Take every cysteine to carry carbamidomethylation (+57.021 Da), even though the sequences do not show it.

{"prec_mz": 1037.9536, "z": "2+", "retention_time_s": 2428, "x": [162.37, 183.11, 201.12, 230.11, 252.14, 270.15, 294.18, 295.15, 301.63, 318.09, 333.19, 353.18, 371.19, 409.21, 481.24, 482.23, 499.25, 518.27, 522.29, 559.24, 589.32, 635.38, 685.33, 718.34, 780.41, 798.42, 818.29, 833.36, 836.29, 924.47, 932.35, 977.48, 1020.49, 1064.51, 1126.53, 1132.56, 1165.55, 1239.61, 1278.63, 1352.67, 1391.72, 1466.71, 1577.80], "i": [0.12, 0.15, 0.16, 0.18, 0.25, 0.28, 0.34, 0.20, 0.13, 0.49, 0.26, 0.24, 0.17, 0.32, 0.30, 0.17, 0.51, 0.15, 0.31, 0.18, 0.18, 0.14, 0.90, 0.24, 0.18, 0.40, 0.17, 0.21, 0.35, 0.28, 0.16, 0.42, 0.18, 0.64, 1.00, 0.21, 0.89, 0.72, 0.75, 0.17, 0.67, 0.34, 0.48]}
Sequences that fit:
1) SDDMCNLISDSSDILDFK | 99%
Elemental formula: C85H135N21O35S2; Error: +2.7 ppm; Bond coverage: 10 of 17
Fragment annotation:
294.18  y2
318.09  b3
409.21  y3
522.29  y4
635.38  y5
818.29  b7-18
836.29  b7
924.47  y8
932.35  b8-17
1126.53  y10
1239.61  y11
1352.67  y12
1466.71  y13

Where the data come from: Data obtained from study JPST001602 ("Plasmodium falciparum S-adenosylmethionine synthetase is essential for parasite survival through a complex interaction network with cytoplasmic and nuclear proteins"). For digestion, trypsin was used. Fragmentation type: HCD.